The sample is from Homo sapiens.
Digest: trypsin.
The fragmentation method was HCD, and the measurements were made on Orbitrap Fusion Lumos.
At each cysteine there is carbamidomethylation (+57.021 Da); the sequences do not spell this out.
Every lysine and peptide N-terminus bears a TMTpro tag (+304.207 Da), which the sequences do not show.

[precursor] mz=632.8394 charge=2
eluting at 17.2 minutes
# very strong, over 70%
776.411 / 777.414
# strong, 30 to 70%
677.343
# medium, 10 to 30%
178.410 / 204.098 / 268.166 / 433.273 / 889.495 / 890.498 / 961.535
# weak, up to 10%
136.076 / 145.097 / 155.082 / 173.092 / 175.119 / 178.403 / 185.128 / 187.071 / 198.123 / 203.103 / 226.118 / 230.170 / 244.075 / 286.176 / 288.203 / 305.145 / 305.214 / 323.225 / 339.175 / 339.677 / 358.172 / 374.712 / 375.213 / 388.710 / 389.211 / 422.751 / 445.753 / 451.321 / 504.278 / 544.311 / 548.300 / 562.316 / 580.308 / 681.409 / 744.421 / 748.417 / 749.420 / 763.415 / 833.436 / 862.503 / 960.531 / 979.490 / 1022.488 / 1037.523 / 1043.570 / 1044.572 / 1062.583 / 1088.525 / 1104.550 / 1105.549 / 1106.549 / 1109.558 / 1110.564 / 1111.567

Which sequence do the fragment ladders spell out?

Precursor m/z 632.8394 at 2+ works out to 1263.664 Da neutral mass.

From a start of one proton (1.007), the b ions read from the N-terminal end:
b1 433.273: +432.266 = Q with the terminal +304.21
b2 562.316: +129.043 = E
b3 677.343: +115.027 = D
b4 776.411: +99.068 = V
b5 889.495: +113.084 = L/I
b6 960.531: +71.036 = A
Delta mass, final b ion to full peptide (MH+ minus water): 286.13 = residues left unassigned

These singly charged ions give only part of the sequence: QEDVLA{286.13}. L is written for L/I.

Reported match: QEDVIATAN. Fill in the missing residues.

The gap of 286.13 is TAN, calculated 286.128.
Whole peptide: calculated 1263.663 Da, measured 1263.664.

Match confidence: 99%
Fragment annotation: 204.098 = y2, 305.145 = y3, 433.273 = b1, 562.316 = b2, 677.343 = b3, 776.411 = b4, 889.495 = b5, 960.531 = b6, 187.071 = y2-NH3, 358.172 = y4-H2O, 544.311 = b2-H2O, 1043.570 = b7-H2O, 748.417 = a4, 268.166 = int. IAT-H2O, 286.176 = int. IAT, 305.214 = whole tag